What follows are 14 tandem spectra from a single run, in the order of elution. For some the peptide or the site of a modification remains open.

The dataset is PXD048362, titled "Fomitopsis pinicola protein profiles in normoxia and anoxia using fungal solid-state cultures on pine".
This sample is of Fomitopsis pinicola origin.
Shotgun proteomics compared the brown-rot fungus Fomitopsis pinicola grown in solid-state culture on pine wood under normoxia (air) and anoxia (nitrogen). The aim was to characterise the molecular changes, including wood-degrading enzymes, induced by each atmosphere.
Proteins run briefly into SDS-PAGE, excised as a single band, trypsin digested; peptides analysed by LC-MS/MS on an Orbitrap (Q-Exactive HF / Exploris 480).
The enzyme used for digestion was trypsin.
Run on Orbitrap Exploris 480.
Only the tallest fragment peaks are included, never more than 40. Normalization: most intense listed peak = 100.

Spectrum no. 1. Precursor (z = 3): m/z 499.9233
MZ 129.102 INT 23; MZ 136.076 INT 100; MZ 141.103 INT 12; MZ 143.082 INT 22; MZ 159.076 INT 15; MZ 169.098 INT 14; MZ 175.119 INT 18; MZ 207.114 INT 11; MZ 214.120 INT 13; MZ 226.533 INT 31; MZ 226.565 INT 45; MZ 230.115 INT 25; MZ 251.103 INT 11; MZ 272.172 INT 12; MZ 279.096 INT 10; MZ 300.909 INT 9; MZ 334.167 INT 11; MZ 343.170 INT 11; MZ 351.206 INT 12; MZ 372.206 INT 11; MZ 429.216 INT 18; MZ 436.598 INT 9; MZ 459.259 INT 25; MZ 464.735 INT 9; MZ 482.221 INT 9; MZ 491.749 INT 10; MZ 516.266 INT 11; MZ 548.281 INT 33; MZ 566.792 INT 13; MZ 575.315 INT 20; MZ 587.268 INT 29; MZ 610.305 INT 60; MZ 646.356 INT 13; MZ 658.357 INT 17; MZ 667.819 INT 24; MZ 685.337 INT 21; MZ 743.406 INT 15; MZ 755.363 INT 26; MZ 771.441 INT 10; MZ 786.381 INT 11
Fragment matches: 129.102 is y_1-H2O | 214.120 is AAA internal | 230.115 is ASA internal | 372.206 is y_9 2+ | 575.315 is y_7 | 587.268 is b_5 | 646.356 is y_8 | 667.819 is b_15-NH3 2+ | 685.337 is y_15 2+ | 743.406 is y_9 | 755.363 is b_7
Likeliest peptide: KEEEAPAPASAAAAGK [fairly confident]
PTMs: none; Theoretical neutral mass: 1496.7471 Da; Precursor mass error: +0.7 ppm; Bonds covered: 5 of 15; Source protein: Eukaryotic translation initiation factor 5B (FOMPIDRAFT_1038351, S8DXM8); Observed mass: 1496.748 Da; Residues whose order the peaks leave open: E2-A5, P6-A7, S10-K16

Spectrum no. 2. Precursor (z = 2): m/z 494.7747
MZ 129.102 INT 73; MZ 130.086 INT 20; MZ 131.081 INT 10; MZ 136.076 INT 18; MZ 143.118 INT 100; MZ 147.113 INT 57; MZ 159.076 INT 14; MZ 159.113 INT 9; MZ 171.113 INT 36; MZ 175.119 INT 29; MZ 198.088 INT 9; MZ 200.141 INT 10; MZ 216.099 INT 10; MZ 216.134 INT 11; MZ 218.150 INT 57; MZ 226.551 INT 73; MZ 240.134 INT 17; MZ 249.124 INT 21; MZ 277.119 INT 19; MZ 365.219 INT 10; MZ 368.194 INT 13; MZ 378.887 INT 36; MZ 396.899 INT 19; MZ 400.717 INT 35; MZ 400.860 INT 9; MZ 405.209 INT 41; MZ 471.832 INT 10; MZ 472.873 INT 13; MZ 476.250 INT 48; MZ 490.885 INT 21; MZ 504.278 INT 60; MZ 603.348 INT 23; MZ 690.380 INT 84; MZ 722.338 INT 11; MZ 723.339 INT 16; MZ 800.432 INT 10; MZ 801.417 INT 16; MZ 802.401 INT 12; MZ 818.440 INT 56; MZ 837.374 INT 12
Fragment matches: 143.118 is a_2 | 171.113 is b_2 | 175.119 is y_1 | 198.088 is QS-H2O internal | 216.099 is QS internal | 368.194 is b_4-H2O | 400.717 is y_7-H2O 2+ | 405.209 is y_3 | 504.278 is y_4 | 603.348 is y_5 | 690.380 is y_6 | 800.432 is y_7-H2O | 801.417 is y_7-NH3 | 818.440 is y_7
Likeliest peptide: AVQSVVTER [confident]
PTMs: none; Theoretical neutral mass: 987.5349 Da; Precursor mass error: -0.1 ppm; Bonds covered: 6 of 8; Observed mass: 987.535 Da; Residues whose order the peaks leave open: A1-V2, T7-E8

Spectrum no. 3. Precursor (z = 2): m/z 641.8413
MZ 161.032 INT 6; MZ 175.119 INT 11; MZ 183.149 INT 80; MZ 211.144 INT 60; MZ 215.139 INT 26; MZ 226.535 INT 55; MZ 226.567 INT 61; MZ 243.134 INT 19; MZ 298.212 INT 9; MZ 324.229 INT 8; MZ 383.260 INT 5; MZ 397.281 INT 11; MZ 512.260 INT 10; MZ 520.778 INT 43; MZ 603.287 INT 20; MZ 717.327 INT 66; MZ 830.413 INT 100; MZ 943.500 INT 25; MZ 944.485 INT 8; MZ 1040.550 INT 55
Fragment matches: 175.119 is y_1 | 183.149 is PI-CO internal | 211.144 is PI internal | 215.139 is a_2 | 243.134 is b_2 | 324.229 is PII internal | 512.260 is y_10-NH3 2+ | 520.778 is y_10 2+ | 603.287 is y_6 | 717.327 is y_7 | 830.413 is y_8 | 943.500 is y_9 | 1040.550 is y_10
Likeliest peptide: LEPIINGGGQER [confident]
PTMs: none; Theoretical neutral mass: 1281.6677 Da; Precursor mass error: +0.3 ppm; Bonds covered: 6 of 11; Observed mass: 1281.668 Da; Residues whose order the peaks leave open: L1-E2, G7-E11

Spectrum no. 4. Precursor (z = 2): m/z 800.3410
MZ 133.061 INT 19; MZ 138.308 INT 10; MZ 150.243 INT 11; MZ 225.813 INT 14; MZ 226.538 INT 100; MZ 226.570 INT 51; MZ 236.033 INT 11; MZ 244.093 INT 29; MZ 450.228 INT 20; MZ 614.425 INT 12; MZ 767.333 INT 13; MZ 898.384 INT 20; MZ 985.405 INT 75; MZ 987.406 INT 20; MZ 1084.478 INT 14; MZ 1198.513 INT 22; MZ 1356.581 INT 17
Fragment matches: 244.093 is b_2 | 450.228 is y_4 | 767.333 is y_7 | 898.384 is y_8 | 985.405 is y_9 | 1084.478 is y_10 | 1198.513 is y_11 | 1356.581 is y_13
Likeliest peptide: DQGTNVSMMADSTSR [confident]
PTMs: none; Theoretical neutral mass: 1598.6665 Da; Precursor mass error: +0.6 ppm; Bonds covered: 7 of 14; Observed mass: 1598.667 Da; Residues whose order the peaks leave open: D1-Q2, G3-T4, M9-D11, S12-R15

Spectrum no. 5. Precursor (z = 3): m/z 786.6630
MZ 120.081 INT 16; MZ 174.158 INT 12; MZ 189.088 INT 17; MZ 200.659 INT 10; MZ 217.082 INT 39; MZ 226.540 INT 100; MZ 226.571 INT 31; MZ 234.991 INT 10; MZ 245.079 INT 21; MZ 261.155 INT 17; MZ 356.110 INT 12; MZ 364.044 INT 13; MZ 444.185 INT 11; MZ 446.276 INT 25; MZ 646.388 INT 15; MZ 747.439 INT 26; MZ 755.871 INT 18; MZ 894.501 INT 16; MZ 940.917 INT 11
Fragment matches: 120.081 is imm. F | 189.088 is a_2 | 217.082 is b_2 | 245.079 is DE internal | 261.155 is y_3 | 446.276 is y_5 | 646.388 is y_7 | 747.439 is y_8 | 894.501 is y_9 | 940.917 is y_18-NH3 2+
Likeliest peptide: TDEDEEEGEEDDAFTTVGKGGK [fairly confident]
PTMs: none; Theoretical neutral mass: 2356.9667 Da; Precursor mass error: +0.2 ppm; Bonds covered: 6 of 21; Source protein: Eukaryotic translation initiation factor 3 subunit C (NIP1, S8FND6); Observed mass: 2356.967 Da; Residues whose order the peaks leave open: T1-D2, E3-A13, T16-V17, G18-K19, G20-K22

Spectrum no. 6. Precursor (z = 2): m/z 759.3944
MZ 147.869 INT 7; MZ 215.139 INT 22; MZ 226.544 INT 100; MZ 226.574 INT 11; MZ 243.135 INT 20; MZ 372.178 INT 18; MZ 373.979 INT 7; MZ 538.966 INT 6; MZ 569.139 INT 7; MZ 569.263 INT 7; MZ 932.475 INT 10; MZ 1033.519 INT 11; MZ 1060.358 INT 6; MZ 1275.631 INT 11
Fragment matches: 215.139 is a_2 | 243.135 is b_2 | 372.178 is b_3 | 932.475 is y_8 | 1033.519 is y_9 | 1275.631 is y_11
Likeliest peptide: IEELTNQLNQTSK [fairly confident]
PTMs: none; Theoretical neutral mass: 1516.7733 Da; Precursor mass error: +0.6 ppm; Bonds covered: 4 of 12; Source protein: Uncharacterized protein (FOMPIDRAFT_1129114, S8E163); Observed mass: 1516.774 Da; Residues whose order the peaks leave open: I1-E2, N6-K13

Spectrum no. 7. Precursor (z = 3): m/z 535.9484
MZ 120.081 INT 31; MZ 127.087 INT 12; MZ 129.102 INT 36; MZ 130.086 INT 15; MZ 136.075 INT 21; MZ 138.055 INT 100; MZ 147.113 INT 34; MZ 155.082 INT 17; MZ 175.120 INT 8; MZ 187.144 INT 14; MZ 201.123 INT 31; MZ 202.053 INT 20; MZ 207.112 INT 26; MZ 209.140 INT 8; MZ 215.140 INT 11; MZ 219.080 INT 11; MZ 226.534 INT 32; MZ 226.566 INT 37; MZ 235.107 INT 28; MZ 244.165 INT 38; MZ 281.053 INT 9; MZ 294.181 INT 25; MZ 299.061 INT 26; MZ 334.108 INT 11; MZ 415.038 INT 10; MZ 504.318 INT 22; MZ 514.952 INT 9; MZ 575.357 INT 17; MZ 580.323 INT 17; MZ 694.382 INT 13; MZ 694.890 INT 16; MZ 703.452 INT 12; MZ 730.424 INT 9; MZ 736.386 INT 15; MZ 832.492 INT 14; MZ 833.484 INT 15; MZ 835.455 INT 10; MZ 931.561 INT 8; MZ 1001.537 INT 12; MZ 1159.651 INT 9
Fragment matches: 120.081 is imm. F | 129.102 is y_1-H2O | 130.086 is y_1-NH3 | 147.113 is y_1 | 155.082 is b_2-CH4SO | 219.080 is b_2 | 294.181 is y_2 | 334.108 is b_3 | 504.318 is y_4 | 575.357 is y_5 | 580.323 is y_11 2+ | 694.382 is y_13 2+ | 703.452 is y_6 | 832.492 is y_7 | 931.561 is y_8 | 1159.651 is y_11
Likeliest peptide: AM[+15.9949]DLGGNVEKAPIFK [confident]
PTMs: oxidation on M2; Theoretical neutral mass: 1604.8232 Da; Precursor mass error: +0.1 ppm; Bonds covered: 10 of 14; Source protein: NAD-binding protein (FOMPIDRAFT_160588, S8FYR4); Observed mass: 1604.823 Da; Residues whose order the peaks leave open: A1-M2, G5-N7, P12-I13

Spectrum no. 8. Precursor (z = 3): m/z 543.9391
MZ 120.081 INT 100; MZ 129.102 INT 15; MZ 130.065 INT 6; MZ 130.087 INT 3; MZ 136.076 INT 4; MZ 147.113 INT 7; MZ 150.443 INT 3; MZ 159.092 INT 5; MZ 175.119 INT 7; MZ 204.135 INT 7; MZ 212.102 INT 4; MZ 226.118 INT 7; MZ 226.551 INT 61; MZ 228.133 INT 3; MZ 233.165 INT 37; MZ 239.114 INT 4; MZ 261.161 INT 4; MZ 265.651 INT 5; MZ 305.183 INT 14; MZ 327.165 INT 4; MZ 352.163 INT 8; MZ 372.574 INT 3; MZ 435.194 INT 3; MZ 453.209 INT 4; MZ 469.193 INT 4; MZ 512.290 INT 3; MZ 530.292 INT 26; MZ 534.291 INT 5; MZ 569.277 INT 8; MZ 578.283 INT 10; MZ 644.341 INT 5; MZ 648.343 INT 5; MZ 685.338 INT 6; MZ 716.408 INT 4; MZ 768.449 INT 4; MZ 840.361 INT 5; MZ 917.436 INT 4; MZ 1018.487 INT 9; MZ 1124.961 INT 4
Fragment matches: 120.081 is imm. F | 129.102 is y_1-H2O | 130.087 is y_1-NH3 | 147.113 is y_1 | 159.092 is imm. W | 204.135 is y_2 | 212.102 is NP internal | 226.118 is PQ internal | 233.165 is a_2 | 239.114 is HT internal | 261.161 is b_2 | 265.651 is y_5 2+ | 305.183 is y_3 | 327.165 is PQT internal | 352.163 is DVH internal | 453.209 is DVHT internal | 512.290 is y_5-H2O | 530.292 is y_5 | 569.277 is y_10-H2O 2+ | 578.283 is y_10 2+ | 644.341 is y_6
Likeliest peptide: FIDVHTSWNPQTGK [confident]
PTMs: none; Theoretical neutral mass: 1628.7947 Da; Precursor mass error: +0.5 ppm; Bonds covered: 7 of 13; Source protein: Uncharacterized protein (FOMPIDRAFT_1062930, S8DQJ9); Observed mass: 1628.795 Da; Residues whose order the peaks leave open: F1-I2, D3-V4, H5-W8, P10-Q11

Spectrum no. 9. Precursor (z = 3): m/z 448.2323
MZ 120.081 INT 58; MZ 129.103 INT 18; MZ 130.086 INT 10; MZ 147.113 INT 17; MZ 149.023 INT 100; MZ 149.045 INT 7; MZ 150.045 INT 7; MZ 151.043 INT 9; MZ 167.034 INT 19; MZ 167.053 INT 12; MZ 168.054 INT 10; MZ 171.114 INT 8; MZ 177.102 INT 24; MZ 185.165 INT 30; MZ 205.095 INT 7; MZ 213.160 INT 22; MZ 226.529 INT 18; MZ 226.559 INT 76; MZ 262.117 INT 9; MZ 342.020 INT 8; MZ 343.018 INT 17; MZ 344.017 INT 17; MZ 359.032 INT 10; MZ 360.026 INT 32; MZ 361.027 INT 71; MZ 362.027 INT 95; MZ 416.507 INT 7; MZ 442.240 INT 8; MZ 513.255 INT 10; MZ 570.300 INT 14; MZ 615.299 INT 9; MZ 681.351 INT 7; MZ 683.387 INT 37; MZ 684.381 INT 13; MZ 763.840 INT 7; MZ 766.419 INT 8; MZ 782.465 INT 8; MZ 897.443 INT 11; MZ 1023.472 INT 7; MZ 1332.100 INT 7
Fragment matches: 120.081 is imm. F | 129.103 is y_1-H2O | 130.086 is y_1-NH3 | 147.113 is y_1 | 171.114 is b_2 | 513.255 is y_10 2+ | 615.299 is y_12 2+ | 766.419 is y_7 | 897.443 is y_8
Likeliest peptide: IGFGAMDKAASFK [confident]
PTMs: none; Theoretical neutral mass: 1341.6751 Da; Precursor mass error: -0.0 ppm; Bonds covered: 6 of 12; Source protein: NADP-dependent oxidoreductase domain-containing protein (FOMPIDRAFT_1023018, S8EAD7); Observed mass: 1341.675 Da; Residues whose order the peaks leave open: G4-A5, D7-F12

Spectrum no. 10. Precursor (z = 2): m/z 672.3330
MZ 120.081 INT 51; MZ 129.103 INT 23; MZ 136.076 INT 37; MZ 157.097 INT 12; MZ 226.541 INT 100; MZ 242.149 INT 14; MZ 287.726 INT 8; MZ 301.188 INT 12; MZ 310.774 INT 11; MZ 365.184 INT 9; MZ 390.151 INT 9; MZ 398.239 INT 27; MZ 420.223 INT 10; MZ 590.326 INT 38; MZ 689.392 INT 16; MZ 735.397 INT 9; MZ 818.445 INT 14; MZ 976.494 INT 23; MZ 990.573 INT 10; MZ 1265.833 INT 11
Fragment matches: 120.081 is imm. F | 129.103 is VG-CO internal | 136.076 is imm. Y | 157.097 is VG internal | 420.223 is y_4 | 590.326 is y_6 | 689.392 is y_7 | 818.445 is y_8 | 976.494 is y_10
Likeliest peptide: YGFGTEVGISTGR [fairly confident]
PTMs: none; Theoretical neutral mass: 1342.6517 Da; Precursor mass error: -0.2 ppm; Bonds covered: 5 of 12; Observed mass: 1342.651 Da; Residues whose order the peaks leave open: Y1-F3, G4-T5, G8-I9, S10-R13

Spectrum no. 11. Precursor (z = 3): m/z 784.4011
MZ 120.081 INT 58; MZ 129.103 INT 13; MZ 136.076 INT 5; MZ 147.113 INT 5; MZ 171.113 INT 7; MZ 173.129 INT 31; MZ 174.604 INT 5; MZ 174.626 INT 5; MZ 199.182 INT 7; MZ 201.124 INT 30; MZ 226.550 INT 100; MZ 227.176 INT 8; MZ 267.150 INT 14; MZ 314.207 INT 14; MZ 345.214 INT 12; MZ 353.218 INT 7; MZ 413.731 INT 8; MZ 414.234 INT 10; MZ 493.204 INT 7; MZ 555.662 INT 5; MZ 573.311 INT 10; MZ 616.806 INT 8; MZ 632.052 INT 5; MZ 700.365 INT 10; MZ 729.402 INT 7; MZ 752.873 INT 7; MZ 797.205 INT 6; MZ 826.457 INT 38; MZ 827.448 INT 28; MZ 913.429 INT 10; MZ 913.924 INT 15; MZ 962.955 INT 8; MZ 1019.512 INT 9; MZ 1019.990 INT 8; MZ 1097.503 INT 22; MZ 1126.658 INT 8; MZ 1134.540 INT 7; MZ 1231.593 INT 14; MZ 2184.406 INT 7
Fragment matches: 129.103 is y_1-H2O | 136.076 is imm. Y | 147.113 is y_1 | 173.129 is a_2 | 201.124 is b_2 | 314.207 is b_3 | 345.214 is y_3 | 414.234 is y_4-H2O | 700.365 is y_7 | 913.429 is y_16 2+ | 913.924 is y_16 2+ isotope | 962.955 is y_17 2+
Likeliest peptide: SIILVDQDVAYYRDPNGSPTK [fairly confident]
PTMs: none; Theoretical neutral mass: 2350.1805 Da; Precursor mass error: +0.4 ppm; Bonds covered: 7 of 20; Source protein: SnoaL-like domain-containing protein (FOMPIDRAFT_1046299, S8FRG4); Observed mass: 2350.181 Da; Residues whose order the peaks leave open: S1-I2, D6-D14, P15-S18, P19-T20

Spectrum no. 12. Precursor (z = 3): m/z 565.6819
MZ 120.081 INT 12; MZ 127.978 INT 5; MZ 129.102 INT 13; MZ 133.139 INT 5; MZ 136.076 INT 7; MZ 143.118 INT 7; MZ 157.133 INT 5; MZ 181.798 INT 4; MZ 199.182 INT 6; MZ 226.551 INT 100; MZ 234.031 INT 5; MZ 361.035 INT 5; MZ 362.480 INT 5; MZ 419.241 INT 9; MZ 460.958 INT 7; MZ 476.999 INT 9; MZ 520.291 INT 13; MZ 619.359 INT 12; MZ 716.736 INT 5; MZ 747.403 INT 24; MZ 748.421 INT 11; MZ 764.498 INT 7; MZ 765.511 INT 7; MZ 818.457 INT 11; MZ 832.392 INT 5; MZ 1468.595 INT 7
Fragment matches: 120.081 is imm. F | 419.241 is y_3 | 520.291 is y_4 | 619.359 is y_5 | 764.498 is b_7 | 818.457 is y_8
Likeliest peptide: AKPQILLLAGAVTPFR [fairly confident]
PTMs: none; Theoretical neutral mass: 1694.0243 Da; Precursor mass error: -0.3 ppm; Bonds covered: 5 of 15; Source protein: Aminopeptidase P N-terminal domain-containing protein (FOMPIDRAFT_1122645, S8E5N1); Observed mass: 1694.024 Da; Residues whose order the peaks leave open: A1-L7, A9-A11, P14-R16

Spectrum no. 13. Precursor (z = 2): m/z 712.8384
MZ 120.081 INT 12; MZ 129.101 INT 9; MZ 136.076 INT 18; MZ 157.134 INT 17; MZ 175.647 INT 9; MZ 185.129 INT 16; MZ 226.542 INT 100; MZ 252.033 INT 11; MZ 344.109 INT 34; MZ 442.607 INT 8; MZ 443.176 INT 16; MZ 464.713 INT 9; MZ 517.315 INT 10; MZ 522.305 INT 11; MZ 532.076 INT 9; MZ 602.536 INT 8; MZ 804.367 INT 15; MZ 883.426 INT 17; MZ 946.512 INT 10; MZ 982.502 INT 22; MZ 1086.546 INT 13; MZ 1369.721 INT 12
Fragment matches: 120.081 is imm. F | 129.101 is y_1-H2O | 344.109 is b_3 | 443.176 is b_4 | 883.426 is y_8 | 982.502 is y_9
Likeliest peptide: [+42.0106]-ADDVVFTWTSGGK [fairly confident]
PTMs: acetylation on the N-terminus; Theoretical neutral mass: 1423.6620 Da; Precursor mass error: +0.2 ppm; Bonds covered: 3 of 12; Source protein: Uncharacterized protein (FOMPIDRAFT_1062930, S8DQJ9); Observed mass: 1423.662 Da; Residues whose order the peaks leave open: A1-D3, F6-K13

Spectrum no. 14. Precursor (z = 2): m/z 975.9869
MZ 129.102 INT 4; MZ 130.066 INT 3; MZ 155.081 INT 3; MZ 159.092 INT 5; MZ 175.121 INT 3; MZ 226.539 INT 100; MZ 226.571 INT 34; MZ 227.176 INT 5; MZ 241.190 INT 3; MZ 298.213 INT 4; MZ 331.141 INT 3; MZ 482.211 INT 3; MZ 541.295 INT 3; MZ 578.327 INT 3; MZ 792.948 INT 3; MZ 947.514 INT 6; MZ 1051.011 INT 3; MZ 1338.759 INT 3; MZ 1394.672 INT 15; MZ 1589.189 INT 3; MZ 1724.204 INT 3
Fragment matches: 175.121 is y_1 | 227.176 is b_2 | 298.213 is b_3 | 1394.672 is y_12
Likeliest peptide: ILAAGMPDLATDMAEYIR [tentative]
Observed mass: 1949.959 Da